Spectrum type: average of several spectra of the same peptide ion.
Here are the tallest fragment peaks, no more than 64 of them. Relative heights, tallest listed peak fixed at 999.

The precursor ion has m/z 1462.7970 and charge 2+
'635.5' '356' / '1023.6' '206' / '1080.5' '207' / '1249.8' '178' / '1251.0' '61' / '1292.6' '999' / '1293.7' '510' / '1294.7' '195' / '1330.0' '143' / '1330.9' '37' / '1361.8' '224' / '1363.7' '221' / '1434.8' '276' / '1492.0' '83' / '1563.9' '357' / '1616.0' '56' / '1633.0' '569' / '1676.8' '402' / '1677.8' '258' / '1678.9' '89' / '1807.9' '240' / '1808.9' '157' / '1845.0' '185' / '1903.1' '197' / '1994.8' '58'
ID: (+304.21)-VIGASMC(+57.02)GPDAAEIMQGIAIALK(+304.21), probability 90%
Elemental formula: C113[13C]14H218N32[15N]2O37S3 | Calculated monoisotopic mass: 2923.5795 Da | Intensity explained: 83% | From protein: Glutathione reductase, cytosolic (At3g24170, P48641) | Residues whose order the peaks leave open: V1-C7, P9-D10, Q16-I20, A21-K23
Fragment assignments: 635.5 -> y3, 1361.8 -> y10, 1633.0 -> y13, 1845.0 -> y15, 1023.6 -> b7, 1080.5 -> b8, 1292.6 -> b10, 1363.7 -> b11, 1434.8 -> b12, 1563.9 -> b13, 1676.8 -> b14, 1807.9 -> b15, 1616.0 -> y13-NH3, 1293.7 -> b10 iso1, 1677.8 -> b14 iso1, 1808.9 -> b15 iso1

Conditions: The sample material stems from Arabidopsis thaliana. Fragmentation method: CID. Fragment m/z values are accurate only to about 0.5.